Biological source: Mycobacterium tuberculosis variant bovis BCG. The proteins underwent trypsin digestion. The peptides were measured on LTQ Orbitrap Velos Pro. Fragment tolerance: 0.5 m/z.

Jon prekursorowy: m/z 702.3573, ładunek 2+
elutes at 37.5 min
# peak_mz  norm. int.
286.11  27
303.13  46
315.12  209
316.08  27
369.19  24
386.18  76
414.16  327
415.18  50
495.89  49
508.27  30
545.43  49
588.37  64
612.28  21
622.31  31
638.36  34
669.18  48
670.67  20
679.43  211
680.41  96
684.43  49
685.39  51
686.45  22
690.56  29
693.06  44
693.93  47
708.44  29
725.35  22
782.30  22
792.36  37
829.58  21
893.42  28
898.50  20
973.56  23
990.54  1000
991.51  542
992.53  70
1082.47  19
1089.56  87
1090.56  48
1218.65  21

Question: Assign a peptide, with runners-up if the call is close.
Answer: {"[Carbamidomethyl]-AGEVPTLGNWFR": 0.85, "none of these": 0.15}

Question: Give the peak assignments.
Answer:
315.12	b3
386.18	a4
414.16	b4
415.18	b4 M+1
495.89	y8++
508.27	y3
545.43	y9++
612.28	b6
622.31	y4
638.36	y11++
679.43	y5
680.41	y5 M+1
725.35	b7
782.30	b8
792.36	y6
893.42	y7
973.56	y8-NH3
990.54	y8
991.51	y8 M+1
1082.47	b10
1089.56	y9
1090.56	y9 M+1
1218.65	y10

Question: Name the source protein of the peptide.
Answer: Hydrolase (CAB90_03452, A0A2I7WBI0), residues 95 to 106 (not unique: other genes encoding it, 1).

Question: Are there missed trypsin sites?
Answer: Count: 0.

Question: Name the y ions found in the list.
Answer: y3, y4, y5, y6, y7, y8, y9, y10 and y11.